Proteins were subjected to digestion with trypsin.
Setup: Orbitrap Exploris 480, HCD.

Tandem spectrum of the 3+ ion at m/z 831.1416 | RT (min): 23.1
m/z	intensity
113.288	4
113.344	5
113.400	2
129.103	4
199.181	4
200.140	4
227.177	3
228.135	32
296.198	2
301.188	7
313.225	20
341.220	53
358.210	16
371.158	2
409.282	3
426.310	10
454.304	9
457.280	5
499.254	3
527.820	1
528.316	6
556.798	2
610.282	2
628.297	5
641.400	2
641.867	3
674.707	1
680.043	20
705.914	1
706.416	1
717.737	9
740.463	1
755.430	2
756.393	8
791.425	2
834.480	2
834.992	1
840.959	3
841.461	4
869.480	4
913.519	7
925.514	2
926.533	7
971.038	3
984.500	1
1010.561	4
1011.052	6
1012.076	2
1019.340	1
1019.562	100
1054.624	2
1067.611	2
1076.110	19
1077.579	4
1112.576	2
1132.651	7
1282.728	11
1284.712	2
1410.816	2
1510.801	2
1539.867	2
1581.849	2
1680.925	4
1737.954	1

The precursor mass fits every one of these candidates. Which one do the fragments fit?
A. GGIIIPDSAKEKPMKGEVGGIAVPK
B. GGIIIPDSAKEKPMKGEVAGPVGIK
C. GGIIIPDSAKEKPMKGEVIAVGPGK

C, that is, GGIIIPDSAKEKPMKGEVIAVGPGK. Per candidate, the matched b and y ions number 19 for A, 19 for B and 24 for C.

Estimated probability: 0.99
Peak assignments: 129.103 -> y1-H2O, 199.181 -> internal-II-CO, 200.140 -> a3, 227.177 -> internal-II, 228.135 -> b3, 301.188 -> y3, 313.225 -> a4, 341.220 -> b4, 358.210 -> y4, 371.158 -> internal-PDSA, 426.310 -> a5, 454.304 -> b5, 457.280 -> y5, 499.254 -> internal-PDSAK, 527.820 -> y11(2+), 528.316 -> y6, 628.297 -> internal-PDSAKE, 641.400 -> y7, 641.867 -> y13(2+), 705.914 -> y14(2+), 706.416 -> y14(2+) M+1, 740.463 -> y8, 755.430 -> y22(3+), 834.480 -> y16(2+), 913.519 -> y18(2+), 926.533 -> y10, 971.038 -> y19(2+), 1010.561 -> y20-H2O(2+), 1011.052 -> y20-NH3(2+), 1019.562 -> y20(2+), 1054.624 -> y11, 1067.611 -> b21(2+), 1076.110 -> y21(2+), 1132.651 -> y22(2+), 1282.728 -> y13, 1410.816 -> y14, 1539.867 -> y15